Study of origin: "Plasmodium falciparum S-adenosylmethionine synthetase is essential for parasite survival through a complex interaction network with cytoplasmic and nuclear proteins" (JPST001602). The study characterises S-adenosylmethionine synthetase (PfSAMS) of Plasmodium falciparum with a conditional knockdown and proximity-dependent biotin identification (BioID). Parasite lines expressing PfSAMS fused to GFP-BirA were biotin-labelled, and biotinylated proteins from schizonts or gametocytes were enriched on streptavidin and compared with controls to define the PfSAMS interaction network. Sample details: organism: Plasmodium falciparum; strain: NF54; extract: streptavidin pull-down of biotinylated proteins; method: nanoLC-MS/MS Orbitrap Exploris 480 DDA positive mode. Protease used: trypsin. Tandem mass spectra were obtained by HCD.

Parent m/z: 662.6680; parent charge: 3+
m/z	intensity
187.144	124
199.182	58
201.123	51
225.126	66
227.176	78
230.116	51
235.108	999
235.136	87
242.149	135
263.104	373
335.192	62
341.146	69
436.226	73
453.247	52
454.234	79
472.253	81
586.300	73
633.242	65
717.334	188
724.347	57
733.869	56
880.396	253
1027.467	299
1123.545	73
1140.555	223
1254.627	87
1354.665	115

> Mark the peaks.
internal IL-28 (199.182), internal IL (227.176), a2 (235.108), internal LQ (242.149), b2 (263.104), y3 (335.192), y4-18 (454.234), y4 (472.253), y5 (586.300), y6 (717.334), y7 (880.396), y8 (1027.467), y9-17 (1123.545), y9 (1140.555), y11 (1354.665)

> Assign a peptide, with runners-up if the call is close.
DFLQQTILFYMNHSTK (confidence 0.99)

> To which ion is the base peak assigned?
The annotation at m/z 235.108 is a2, which stands for the first 2 residues (DF), charge 1+, minus CO.

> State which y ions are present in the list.
y3, y4, y5, y6, y7, y8, y9 and y11.